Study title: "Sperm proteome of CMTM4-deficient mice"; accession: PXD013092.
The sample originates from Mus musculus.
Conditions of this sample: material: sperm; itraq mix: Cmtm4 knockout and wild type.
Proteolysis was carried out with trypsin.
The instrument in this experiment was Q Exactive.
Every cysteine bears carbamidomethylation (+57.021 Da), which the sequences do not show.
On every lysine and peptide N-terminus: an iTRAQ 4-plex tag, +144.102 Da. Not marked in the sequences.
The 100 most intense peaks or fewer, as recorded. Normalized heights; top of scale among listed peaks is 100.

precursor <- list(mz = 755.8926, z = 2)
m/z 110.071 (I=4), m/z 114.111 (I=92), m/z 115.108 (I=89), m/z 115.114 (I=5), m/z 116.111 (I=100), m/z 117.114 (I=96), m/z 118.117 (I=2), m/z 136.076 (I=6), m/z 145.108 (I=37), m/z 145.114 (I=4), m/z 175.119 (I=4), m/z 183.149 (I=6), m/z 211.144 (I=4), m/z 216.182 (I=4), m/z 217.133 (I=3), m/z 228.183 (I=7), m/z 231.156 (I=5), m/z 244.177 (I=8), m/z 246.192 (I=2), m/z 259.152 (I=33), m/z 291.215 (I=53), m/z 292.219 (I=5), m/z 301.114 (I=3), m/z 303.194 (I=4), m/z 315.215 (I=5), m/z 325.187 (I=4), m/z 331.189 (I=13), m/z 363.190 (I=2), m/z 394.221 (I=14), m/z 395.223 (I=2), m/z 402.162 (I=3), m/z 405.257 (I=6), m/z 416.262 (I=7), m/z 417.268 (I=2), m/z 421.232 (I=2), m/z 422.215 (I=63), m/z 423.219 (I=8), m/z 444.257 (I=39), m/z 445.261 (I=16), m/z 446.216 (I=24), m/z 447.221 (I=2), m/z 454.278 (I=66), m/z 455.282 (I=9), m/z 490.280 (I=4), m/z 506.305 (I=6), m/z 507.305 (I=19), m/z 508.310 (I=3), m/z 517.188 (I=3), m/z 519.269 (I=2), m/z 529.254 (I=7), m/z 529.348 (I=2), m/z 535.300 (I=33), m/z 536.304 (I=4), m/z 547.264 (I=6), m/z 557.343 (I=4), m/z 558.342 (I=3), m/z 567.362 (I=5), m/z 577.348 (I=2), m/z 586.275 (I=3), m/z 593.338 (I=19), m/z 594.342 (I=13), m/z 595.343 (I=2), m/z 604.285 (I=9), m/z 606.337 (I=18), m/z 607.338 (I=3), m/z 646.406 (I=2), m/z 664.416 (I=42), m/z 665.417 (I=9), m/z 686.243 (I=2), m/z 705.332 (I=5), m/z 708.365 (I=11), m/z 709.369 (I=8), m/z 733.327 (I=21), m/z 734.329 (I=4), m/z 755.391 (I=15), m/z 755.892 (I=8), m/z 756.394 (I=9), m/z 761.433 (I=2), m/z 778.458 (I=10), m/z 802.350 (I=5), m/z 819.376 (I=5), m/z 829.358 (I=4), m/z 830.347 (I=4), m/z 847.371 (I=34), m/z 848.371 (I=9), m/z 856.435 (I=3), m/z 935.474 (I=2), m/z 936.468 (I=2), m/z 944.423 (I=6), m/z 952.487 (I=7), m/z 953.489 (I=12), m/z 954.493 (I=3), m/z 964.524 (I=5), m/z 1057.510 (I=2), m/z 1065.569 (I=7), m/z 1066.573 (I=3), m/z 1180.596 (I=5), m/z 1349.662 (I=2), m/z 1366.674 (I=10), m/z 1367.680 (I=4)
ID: WDTGENPIYK (confidence 99%)
Mods: only the fixed ones | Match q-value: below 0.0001 | Protein's organism: Mus musculus | Residues the ladder does not order: none
What each peak is:
116.11,reporter ion
117.11,reporter ion
114.11,reporter ion
115.11,reporter ion
454.28,y2
291.22,y1
664.42,y4
145.11,cleaved tag
847.37,b6
446.22,b2
733.33,b5
331.19,b1
778.46,y5
756.39,prec²⁺ 13C
665.42,y4 13C
604.29,b4
455.28,y2 13C
848.37,b6 13C
755.89,prec²⁺
1065.57,y8
529.25,b3-H2O
183.15,internal-PI-CO
944.42,b7
547.26,b3
136.08,immonium Y
567.36,y3
1180.60,y9
705.33,a5
292.22,y1 13C
964.52,y7
819.38,a6
115.11,reporter ion
734.33,b5 13C
325.19,internal-NPI
830.35,b6-NH3
211.14,internal-PI
829.36,b6-H2O
303.19,a1
402.16,internal-TGEN
1066.57,y8 13C
301.11,internal-GEN
586.28,b4-H2O
118.12,reporter ion 13C
1057.51,b8
519.27,a3
447.22,b2 13C
761.43,y5-NH3
646.41,y4-H2O